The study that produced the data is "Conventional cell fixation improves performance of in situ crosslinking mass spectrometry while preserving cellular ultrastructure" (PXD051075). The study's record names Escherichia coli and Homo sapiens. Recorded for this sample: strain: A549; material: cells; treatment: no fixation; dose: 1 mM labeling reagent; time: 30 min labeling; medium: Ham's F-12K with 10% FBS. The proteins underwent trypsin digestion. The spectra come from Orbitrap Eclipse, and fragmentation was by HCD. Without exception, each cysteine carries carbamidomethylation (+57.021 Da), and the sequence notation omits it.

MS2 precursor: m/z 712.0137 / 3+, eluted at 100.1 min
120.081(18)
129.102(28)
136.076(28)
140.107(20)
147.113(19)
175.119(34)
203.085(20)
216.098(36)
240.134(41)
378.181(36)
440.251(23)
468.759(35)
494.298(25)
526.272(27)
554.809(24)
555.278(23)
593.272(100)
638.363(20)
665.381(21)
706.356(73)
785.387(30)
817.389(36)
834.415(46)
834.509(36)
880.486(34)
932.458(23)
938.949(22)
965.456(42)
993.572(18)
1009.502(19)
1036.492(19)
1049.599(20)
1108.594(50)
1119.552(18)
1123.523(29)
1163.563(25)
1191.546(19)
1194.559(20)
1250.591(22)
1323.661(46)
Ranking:
1) ASVPTIQDQASAMQLSQCAK	99%
PTMs: only the fixed ones
Chemical formula: C87H148N26O32S2
Theoretical neutral mass: 2133.0194 Da
Bonds covered: 10 of 19
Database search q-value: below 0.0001
Protein match: Talin-1 (TLN1, Q9Y490)
Position in protein: 1006-1025
Organism: Homo sapiens
Precursor neutral mass: 2133.019 Da
Peak assignments: y1 = 147.113, y3 = 378.181, y5 = 593.272, y6 = 706.356, y7 = 834.415, y8 = 965.456, y9 = 1036.492, y10 = 1123.523, y11 = 1194.559, y17^2+ = 938.949, y1-H2O = 129.102, y7-NH3 = 817.389, b3-H2O = 240.134, int(PTIQ) = 440.251, int(PTIQD) = 555.278